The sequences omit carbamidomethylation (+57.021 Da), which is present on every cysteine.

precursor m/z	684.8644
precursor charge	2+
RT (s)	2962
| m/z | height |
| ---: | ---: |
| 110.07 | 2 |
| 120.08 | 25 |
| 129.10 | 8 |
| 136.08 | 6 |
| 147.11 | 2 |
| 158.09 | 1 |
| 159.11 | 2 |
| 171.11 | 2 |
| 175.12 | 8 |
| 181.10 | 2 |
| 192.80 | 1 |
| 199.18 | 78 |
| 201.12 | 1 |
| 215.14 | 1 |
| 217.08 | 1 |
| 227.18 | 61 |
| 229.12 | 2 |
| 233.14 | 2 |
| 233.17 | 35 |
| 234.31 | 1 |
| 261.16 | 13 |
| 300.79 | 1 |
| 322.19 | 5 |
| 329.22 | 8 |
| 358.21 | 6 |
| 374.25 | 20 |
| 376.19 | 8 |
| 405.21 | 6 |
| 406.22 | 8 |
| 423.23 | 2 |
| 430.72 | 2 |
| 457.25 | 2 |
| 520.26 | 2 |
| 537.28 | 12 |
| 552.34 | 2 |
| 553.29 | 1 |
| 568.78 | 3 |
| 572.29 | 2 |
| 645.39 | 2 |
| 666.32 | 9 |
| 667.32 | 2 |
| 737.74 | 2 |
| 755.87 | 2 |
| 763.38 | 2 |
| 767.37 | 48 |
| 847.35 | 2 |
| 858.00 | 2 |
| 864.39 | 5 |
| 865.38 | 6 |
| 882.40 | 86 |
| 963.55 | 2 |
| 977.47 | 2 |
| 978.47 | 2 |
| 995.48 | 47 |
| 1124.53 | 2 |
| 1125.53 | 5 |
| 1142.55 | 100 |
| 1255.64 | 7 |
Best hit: IIFIDTENTFR
Conf.: firm
Not ruled out: none close
Chemical formula: C63H97N15O19
Calculated mass: 1367.7085 Da
Precursor error: +4.2 ppm
Matched intensity: 87%
Bonds covered: 9 of 10
From protein: Meiotic recombination protein DMC1/LIM15 homolog (DMC1, Q14565)
Stretches of unproven order: N8-T9
Identified fragments: {"y9": 1142.55, "y7": 882.40, "a2": 199.18, "b2": 227.18, "y6": 767.37, "y8": 995.48, "int(IF-CO)": 233.17, "imm(F)": 120.08, "b3": 374.25, "int(IF)": 261.16, "y4": 537.28, "y5": 666.32, "y1": 175.12, "int(FID)": 376.19, "y10": 1255.64, "y7-H2O+i": 865.38, "y7-H2O": 864.39, "y9-NH3": 1125.53, "y2": 322.19, "y9-H2O": 1124.53, "y8-H2O+i": 978.47, "y8-H2O": 977.47, "int(ID)": 229.12, "int(ID-CO)": 201.12, "int(DT)": 217.08, "y1-NH3": 158.09}

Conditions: The sample material stems from Homo sapiens. enzyme=trypsin. Which fragmentation method? HCD.